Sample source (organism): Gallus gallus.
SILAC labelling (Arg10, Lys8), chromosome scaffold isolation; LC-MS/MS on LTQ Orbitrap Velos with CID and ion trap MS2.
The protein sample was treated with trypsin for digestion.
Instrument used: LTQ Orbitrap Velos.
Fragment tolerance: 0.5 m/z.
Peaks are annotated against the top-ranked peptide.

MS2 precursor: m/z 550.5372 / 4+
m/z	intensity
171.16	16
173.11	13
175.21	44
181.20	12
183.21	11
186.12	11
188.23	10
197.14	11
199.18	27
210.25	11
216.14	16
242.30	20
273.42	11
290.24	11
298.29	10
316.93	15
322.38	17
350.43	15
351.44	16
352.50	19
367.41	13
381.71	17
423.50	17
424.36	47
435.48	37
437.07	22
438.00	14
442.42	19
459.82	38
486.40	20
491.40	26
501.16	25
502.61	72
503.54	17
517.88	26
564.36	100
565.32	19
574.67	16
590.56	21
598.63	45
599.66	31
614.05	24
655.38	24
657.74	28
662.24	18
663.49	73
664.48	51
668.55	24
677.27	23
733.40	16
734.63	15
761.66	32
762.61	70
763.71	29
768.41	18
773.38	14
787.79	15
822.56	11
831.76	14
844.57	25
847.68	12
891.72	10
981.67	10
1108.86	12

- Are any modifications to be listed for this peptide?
  No, none to report.

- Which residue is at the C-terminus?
  R, arginine.

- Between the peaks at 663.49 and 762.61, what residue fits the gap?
  The residue matching the gap of 99.12 is valine (V), residue mass 99.07.

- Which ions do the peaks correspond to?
  * 175.21 = y1 +R
* 322.38 = y2 +F
* 435.48 = y3 +I
* 564.36 = y4 +E
* 663.49 = y5 +V
* 762.61 = y6 +V
* 502.61 = y8^2+ +LK
* 677.27 = y11^2+ +AYD
* 216.14 = b2 +NT
* 733.40 = b7
* 367.41 = b7^2+
* 459.82 = b9^2+ +NA
* 598.63 = b11^2+ +YD
* 655.38 = b12^2+ +L
* 199.18 = b2-NH3
* 188.23 = a2
* 424.36 = b4 or b8^2+
* 565.32 = y4 M+1
* 763.71 = y6 M+1

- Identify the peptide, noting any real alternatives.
  1) NTHAATHNAYDLKVVEIFR - 99%

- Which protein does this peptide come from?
  Poly [ADP-ribose] polymerase 1 (PARP1, P26446), residues 817 to 835.

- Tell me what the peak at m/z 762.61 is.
  The ion at m/z 762.61 is y6, corresponding to the last 6 residues (VVEIFR), charge 1+.

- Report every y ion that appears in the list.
  y1, y2, y3, y4, y5, y6, y8 and y11.

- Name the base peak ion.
  The peak at m/z 564.36 is assigned to y4, which represents the last 4 residues (EIFR), charge 1+.